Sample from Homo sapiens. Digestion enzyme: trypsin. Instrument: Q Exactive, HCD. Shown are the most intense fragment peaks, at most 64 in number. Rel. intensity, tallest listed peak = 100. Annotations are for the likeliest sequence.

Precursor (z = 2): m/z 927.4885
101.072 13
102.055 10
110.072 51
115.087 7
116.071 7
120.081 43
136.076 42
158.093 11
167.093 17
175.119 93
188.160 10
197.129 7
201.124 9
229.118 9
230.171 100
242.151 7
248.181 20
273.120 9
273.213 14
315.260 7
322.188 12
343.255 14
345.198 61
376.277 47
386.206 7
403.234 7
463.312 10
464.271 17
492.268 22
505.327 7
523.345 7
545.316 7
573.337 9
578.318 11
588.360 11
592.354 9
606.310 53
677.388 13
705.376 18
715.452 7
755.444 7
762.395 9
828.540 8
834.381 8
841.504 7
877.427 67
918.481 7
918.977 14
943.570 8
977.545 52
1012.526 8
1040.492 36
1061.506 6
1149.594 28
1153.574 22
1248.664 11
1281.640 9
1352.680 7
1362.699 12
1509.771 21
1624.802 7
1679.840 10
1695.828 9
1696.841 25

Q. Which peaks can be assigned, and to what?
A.
m/z 175.12: y1
m/z 403.23: y3
m/z 573.34: y5
m/z 977.55: y8
m/z 1149.59: y10
m/z 1248.66: y11
m/z 1362.70: y12
m/z 1509.77: y13
m/z 345.20: b1
m/z 492.27: b2
m/z 606.31: b3
m/z 705.38: b4
m/z 762.40: b5
m/z 877.43: b6
m/z 1040.49: b7
m/z 1153.57: b8
m/z 1281.64: b9
m/z 1352.68: b10
m/z 1679.84: b13
m/z 158.09: y1-NH3
m/z 273.12: y2-NH3
m/z 386.21: y3-NH3
m/z 464.27: a2
m/z 578.32: a3
m/z 677.39: a4
m/z 918.48: parent-H2O²⁺
m/z 918.98: parent-NH3²⁺
m/z 201.12: internal LD-CO
m/z 229.12: internal LD
m/z 242.15: internal IQ
m/z 101.07: immonium Q
m/z 120.08: immonium F
m/z 136.08: immonium Y
m/z 230.17: whole tag

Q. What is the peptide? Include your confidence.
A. [TMT6plex]-DFNVGDYIQAVLDR - near certain